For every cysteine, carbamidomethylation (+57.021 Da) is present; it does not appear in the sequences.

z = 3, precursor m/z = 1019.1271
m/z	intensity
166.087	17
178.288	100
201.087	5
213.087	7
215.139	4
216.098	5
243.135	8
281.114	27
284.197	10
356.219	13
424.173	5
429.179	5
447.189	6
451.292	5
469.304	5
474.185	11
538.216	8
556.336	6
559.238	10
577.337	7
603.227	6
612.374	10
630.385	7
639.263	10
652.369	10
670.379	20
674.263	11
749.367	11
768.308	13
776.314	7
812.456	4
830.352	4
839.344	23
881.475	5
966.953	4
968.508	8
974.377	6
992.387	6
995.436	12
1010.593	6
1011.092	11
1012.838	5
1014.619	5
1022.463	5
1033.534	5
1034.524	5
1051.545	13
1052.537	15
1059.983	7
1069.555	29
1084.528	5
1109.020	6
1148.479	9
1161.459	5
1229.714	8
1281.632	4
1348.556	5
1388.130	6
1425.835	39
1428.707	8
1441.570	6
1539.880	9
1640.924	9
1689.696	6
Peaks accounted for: [(166.087, "y(1) +F"), (281.114, "y(2) +D"), (424.173, "y(3) +E(+14.02)"), (538.216, "y(4) +N"), (639.263, "y(5) +T"), (768.308, "y(6) +E"), (839.344, "y(7) +A"), (995.436, "y(9) +GV"), (1441.570, "y(13)"), (243.135, "b(2) +EL"), (356.219, "b(3) +L"), (469.304, "b(4) +L"), (556.336, "b(5) +S"), (670.379, "b(6) +N"), (881.475, "b(8) +PN"), (968.508, "b(9) +S"), (1069.555, "b(10) +T"), (1281.632, "b(12) +PD"), (1428.707, "b(13) +F"), (451.292, "b(4)-H2O"), (652.369, "b(6)-H2O"), (1051.545, "b(10)-H2O"), (1052.537, "b(10)-NH3"), (215.139, "a(2)"), (201.087, "internal AE"), (213.087, "internal PD"), (216.098, "internal TN"), (447.189, "internal PDFS"), (474.185, "internal TNE(+14.02)D")]
Ranked matches:
  ELLLSNPNSTPDFSVDDSEGVAETNE(+14.02)DF: very likely
Calculated monoisotopic mass: 3054.3466 Da; Matched intensity: 46%; Order not shown by the fragments: E1-L2, P7-N8, P11-D12, S14-V15, D16-E19, G20-V21

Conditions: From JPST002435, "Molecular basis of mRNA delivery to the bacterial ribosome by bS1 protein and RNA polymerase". The sample was taken from Escherichia coli. Sample conditions: fraction: peptide SEC fraction 7. Proteins were proteolysed with trypsin. Spectra were acquired by HCD fragmentation; the instrument was Orbitrap Fusion Lumos.